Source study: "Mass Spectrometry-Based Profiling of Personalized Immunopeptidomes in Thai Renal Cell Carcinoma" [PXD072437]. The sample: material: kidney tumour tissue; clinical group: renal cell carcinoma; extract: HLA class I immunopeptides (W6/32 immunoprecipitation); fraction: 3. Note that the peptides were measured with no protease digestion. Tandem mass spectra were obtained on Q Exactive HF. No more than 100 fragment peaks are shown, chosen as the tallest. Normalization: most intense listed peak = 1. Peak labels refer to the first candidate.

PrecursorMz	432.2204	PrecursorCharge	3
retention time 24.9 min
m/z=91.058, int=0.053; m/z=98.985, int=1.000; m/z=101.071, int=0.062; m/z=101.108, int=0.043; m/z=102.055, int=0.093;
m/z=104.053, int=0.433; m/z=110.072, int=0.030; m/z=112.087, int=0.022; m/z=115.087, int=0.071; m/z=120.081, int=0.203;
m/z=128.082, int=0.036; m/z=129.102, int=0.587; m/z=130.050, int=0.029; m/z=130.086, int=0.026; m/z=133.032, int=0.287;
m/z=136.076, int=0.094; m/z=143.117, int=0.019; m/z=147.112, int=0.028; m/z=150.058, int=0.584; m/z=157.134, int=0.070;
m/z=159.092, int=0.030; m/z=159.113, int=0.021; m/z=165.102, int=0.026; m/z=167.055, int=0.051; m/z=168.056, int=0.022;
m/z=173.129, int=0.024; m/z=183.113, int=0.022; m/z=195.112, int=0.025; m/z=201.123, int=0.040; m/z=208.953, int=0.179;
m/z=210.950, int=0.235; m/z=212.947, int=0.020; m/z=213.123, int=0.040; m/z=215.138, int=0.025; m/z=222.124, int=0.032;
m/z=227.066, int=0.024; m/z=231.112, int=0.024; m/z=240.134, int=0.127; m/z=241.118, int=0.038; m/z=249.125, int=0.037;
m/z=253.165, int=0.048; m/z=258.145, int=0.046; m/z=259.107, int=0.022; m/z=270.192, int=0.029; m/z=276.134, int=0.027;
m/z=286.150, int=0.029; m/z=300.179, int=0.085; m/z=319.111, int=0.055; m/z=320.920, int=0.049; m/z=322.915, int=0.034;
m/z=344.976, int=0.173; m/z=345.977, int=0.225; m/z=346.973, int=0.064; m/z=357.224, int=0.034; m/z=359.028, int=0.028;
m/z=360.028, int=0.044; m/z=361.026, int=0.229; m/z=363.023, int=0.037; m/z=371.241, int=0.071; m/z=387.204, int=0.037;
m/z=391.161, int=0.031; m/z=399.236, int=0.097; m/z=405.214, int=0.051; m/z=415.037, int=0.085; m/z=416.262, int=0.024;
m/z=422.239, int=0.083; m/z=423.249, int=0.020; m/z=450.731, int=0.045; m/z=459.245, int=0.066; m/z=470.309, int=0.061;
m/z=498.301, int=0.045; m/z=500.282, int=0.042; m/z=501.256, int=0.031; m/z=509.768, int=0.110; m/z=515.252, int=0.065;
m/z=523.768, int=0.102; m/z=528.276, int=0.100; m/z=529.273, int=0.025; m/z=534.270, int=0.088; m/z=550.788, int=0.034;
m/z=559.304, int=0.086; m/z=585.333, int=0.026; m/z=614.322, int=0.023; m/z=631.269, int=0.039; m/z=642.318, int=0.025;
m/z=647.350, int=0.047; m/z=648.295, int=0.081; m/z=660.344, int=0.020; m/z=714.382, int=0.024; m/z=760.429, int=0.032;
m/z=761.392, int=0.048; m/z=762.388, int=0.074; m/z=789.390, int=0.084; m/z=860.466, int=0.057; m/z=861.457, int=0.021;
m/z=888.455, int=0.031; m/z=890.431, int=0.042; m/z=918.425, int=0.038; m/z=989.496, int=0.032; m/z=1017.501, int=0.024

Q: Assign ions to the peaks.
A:
150.058	y1
249.125	y2
534.270	y4
647.350	y5
762.388	y6
890.431	y7
258.145	b2
405.214	b3
648.295	b5
761.392	b6
459.245	b7^2
523.768	b8^2
240.134	b2-H2O
241.118	b2-NH3
387.204	b3-H2O
515.252	b4-H2O
631.269	b5-NH3
450.731	b7-NH3^2
101.108	a1
391.161	int(FQD)
399.236	int(LRE)
498.301	int(LREV)
101.071	imm Q
102.055	imm E
104.053	imm M
112.087	imm R-NH3
120.081	imm F

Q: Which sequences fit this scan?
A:
1. KEFQDLREVM [0.99]

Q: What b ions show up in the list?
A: b2, b3, b5, b6, b7 and b8.